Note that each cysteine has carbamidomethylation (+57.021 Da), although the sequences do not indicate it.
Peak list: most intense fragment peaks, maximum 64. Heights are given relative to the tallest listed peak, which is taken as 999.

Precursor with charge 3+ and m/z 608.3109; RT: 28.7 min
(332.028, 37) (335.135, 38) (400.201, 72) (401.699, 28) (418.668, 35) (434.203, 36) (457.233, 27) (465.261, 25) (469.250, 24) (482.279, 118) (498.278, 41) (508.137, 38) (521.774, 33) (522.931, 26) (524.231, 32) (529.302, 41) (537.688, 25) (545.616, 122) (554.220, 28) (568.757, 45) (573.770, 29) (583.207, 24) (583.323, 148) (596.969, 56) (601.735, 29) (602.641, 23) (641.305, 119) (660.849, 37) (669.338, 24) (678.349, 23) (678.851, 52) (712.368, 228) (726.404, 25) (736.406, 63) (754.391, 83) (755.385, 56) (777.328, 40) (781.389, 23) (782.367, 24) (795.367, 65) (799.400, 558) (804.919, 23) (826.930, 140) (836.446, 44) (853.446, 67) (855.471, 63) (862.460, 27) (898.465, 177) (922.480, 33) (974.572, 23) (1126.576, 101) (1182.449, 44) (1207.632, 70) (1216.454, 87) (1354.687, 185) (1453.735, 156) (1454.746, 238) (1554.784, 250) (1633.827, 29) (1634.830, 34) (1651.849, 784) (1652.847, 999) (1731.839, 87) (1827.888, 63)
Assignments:
- y4, 482.279
- y5, 583.323
- y6, 712.368
- y7, 799.400
- y7(2+), 400.201
- y8, 898.465
- y10, 1126.576
- y12, 1354.687
- y13, 1453.735
- y14, 1554.784
- y15, 1651.849
- y7-18, 781.389
- y7-17, 782.367
- y11-18, 1207.632
- y12-17(2+), 669.338
- y15-18, 1633.827
- y15-17, 1634.830
- precursor-17(3+), 602.641
- int. PTVEVD, 641.305
- y13 iso1, 1454.746
- y15 iso1, 1652.847
Possible peptides: {"GNPTVEVDLVSETGLHR": 0.99}
Formula: C77H127N23O28; Calculated monoisotopic mass: 1821.9221 Da; Precursor error: -6.1 ppm; Intensity explained: 69%; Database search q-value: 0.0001; Source protein: Enolase (PDIGIT_LOCUS14994, A0A9W4XRQ3); Taxon: Periconia digitata; Measured neutral mass: 1821.911 Da

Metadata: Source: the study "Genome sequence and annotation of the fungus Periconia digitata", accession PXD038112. The sample is from Periconia digitata. Sample details: strain: Y3 (CNCM I-4278); material: mycelium. Digestion protease: trypsin. The spectra were recorded on timsTOF Pro.